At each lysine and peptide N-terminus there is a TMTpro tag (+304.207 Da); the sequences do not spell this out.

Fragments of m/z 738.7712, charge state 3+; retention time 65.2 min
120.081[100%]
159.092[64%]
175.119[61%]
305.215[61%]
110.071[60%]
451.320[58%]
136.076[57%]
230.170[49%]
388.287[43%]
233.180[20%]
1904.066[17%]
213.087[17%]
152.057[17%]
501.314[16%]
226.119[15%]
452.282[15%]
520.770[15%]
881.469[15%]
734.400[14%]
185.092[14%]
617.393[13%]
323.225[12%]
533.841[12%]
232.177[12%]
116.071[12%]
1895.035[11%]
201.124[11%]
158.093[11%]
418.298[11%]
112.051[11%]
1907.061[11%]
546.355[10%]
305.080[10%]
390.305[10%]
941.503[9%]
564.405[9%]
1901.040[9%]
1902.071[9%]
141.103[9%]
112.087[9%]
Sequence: SLEKYIIEELNVR, probability 90%
PTMs: only the fixed ones
Cleavages seen: 3 of 12
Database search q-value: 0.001
Protein match: Isoleucine--tRNA ligase, cytoplasmic (IARS1, P41252)
Species: Homo sapiens
Observed mass: 2213.292 Da
Order taken from the database: S1-K4, Y5-E9, L10-V12
Matched peaks:
112.087 immonium R-17
136.076 immonium Y
158.093 y(1)-17
175.119 y(1)
305.215 tag ion
501.314 y(4)
533.841 b(4)^2

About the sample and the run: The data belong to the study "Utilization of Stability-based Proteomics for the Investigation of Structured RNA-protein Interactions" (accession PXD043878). Biological source: Homo sapiens. Recorded for this sample: strain: LNCaP; material: nuclear lysate. Cleavage enzyme: trypsin. For these measurements the instrument was Orbitrap Exploris 480 and fragmentation was done by HCD.